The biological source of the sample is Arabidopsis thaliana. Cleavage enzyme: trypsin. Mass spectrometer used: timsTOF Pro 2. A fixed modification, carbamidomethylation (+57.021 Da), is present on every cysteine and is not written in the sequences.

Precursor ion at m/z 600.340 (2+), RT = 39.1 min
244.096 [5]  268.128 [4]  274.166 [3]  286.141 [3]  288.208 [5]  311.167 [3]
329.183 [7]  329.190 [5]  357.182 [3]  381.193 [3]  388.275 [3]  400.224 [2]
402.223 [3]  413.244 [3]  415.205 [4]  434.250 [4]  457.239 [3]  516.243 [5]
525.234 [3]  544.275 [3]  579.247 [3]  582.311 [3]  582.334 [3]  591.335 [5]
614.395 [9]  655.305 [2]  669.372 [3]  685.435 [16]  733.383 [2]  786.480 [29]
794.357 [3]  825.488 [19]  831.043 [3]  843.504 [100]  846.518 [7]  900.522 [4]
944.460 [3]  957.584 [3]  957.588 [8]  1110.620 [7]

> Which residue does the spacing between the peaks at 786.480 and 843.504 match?
A difference of 57.024 is observed; it matches glycine (G), residue mass 57.021.

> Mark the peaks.
843.504,y8
786.480,y7
825.488,y8-H2O
685.435,y6
614.395,y5
1110.620,y11-H2O
329.183,a4
591.335,prec-H2O++
244.096,b3
288.208,y2
357.182,b4
413.244,y8-H2O++
286.141,int GDI

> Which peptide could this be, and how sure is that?
1. AGDIGTANIVLR (prob. 99%)